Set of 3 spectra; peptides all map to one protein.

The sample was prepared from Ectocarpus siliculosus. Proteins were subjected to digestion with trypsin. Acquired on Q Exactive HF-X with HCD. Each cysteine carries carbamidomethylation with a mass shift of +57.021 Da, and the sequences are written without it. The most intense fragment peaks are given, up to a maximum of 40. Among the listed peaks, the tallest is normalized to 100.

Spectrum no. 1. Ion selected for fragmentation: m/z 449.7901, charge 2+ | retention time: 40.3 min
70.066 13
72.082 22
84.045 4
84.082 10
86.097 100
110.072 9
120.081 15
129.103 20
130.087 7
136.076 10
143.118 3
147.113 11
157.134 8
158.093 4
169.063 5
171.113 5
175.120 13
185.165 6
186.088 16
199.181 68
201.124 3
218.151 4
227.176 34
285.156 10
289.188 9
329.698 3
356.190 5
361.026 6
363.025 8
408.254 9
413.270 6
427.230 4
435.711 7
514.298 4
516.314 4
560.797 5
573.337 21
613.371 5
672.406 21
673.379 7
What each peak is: y1 at 147.113 | y2 at 218.151 | y3 at 289.188 | y6 at 516.314 | y7 at 573.337 | y8 at 672.406 | b2 at 227.176 | y1-H2O at 129.103 | y1-NH3 at 130.087 | y2-NH3 at 201.124 | a2 at 199.181 | internal-AV-CO at 143.118 | internal-AV at 171.113 | internal-GGA at 186.088 | internal-VGGA at 285.156 | immonium V at 72.082 | immonium K-NH3 at 84.082 | immonium L/I at 86.097
Proposed peptide: LLVGGAVAAK [99%]

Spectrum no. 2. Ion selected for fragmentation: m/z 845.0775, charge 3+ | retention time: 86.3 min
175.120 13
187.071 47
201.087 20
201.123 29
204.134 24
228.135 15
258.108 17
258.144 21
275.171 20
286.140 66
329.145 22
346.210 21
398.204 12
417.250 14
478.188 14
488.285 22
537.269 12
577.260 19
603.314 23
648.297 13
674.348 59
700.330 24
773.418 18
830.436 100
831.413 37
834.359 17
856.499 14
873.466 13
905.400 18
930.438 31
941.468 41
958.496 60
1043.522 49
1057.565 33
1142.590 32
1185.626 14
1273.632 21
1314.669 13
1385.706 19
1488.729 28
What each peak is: y2 at 204.134 | y3 at 275.171 | y4 at 346.210 | y5 at 417.250 | y6 at 488.285 | y7 at 603.314 | y8 at 674.348 | y9 at 773.418 | y10 at 830.436 | y11 at 958.496 | y12 at 1057.565 | y13 at 1185.626 | y14 at 1314.669 | y15 at 1385.706 | b2 at 187.071 | b3 at 286.140 | b6 at 577.260 | b7 at 648.297 | b9 at 834.359 | b10 at 905.400 | y11-NH3 at 941.468 | a3 at 258.144 | internal-AE at 201.087 | internal-QV at 228.135 | internal-EQ at 258.108 | internal-AEQ at 329.145
Proposed peptide: DAVYGAADAAGSVAEQVQGVADAAAAGK [99%]
Another precursor seems to contribute: TVGSAMVLVMYDQFK/2 at m/z 844.92, with b2 at 201.123 | y4 at 537.269 | y5 at 700.330 | y7 at 930.438 | y8 at 1043.522 | y9 at 1142.590 | y10 at 1273.632 | y13 at 1488.729

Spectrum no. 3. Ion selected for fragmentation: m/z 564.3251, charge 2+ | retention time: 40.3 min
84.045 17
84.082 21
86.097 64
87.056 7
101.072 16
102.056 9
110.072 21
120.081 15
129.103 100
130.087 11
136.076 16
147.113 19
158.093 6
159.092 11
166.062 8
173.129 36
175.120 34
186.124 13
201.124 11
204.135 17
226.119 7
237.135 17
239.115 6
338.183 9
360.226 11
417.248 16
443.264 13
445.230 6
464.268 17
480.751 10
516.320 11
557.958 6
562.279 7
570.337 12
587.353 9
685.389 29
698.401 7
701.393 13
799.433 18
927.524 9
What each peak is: y1 at 147.113 | y2 at 204.135 | y4 at 360.226 | y7 at 685.389 | y8 at 799.433 | y9 at 927.524 | y9++ at 464.268 | b2 at 201.124 | b4 at 443.264 | y1-H2O at 129.103 | y1-NH3 at 130.087 | y2-H2O at 186.124 | a2 at 173.129 | immonium K-NH3 at 84.082 | immonium L/I at 86.097 | immonium N at 87.056
Proposed peptide: SLKNPLDGVGK [99%]

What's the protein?
Uncharacterized protein (Esi_0075_0022, D7G6H7).

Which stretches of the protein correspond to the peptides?
SLKNPLDGVGK (153-163), DAVYGAADAAGSVAEQVQGVADAAAAGK (177-204), LLVGGAVAAK (239-248).

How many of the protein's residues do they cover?
49 of its 537 residues (9%).